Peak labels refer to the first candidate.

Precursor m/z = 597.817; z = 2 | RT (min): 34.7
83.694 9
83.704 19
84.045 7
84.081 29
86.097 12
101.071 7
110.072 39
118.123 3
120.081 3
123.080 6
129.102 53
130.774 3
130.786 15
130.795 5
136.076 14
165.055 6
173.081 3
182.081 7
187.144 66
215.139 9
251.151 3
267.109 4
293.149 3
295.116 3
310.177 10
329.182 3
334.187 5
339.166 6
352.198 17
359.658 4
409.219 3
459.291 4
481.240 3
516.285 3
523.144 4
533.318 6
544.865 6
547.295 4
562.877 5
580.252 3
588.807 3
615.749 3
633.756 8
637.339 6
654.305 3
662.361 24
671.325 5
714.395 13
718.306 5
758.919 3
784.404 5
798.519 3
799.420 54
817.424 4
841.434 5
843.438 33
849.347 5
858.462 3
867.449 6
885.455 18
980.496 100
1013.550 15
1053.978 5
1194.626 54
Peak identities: {"182.081": "y1 +Y", "310.177": "y2 +K", "714.395": "y5 +RFT", "843.438": "y6 +E", "980.496": "y7 +H", "547.295": "y8^2 +L", "215.139": "b2 +TL", "352.198": "b3 +H", "481.240": "b4 +E", "637.339": "b5 +R", "784.404": "b6 +F", "885.455": "b7 +T", "1013.550": "b8 +K", "293.149": "y2-NH3", "334.187": "b3-H2O", "867.449": "b7-H2O", "187.144": "a2", "588.807": "precursor-H2O^2", "1194.626": "precursor", "251.151": "int. LH", "267.109": "int. HE", "533.318": "int. RFTK", "84.045": "E-H2O immonium", "84.081": "K-NH3 immonium", "86.097": "L/I immonium", "110.072": "H immonium", "120.081": "F immonium", "136.076": "Y immonium"}
First choice: TLHERFTKY (almost certain)
Monoisotopic mass: 1193.6193 Da; Bond coverage: 8 of 8; Organism: Homo sapiens; Order not fixed by the main ion series: none

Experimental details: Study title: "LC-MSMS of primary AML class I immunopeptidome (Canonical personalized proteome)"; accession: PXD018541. Species: Homo sapiens. The study sought tumor-specific antigens for an anti-leukemia vaccine by deep profiling of MHC class I-presented peptides from primary acute myeloid leukemia samples of 19 patients. Immunopeptidomes were searched against personalized canonical proteomes derived from each patient's RNA sequencing. One patient sample was expanded as a xenograft tumor in immunodeficient mice. Protease digestion: not performed. Acquired on Q Exactive HF.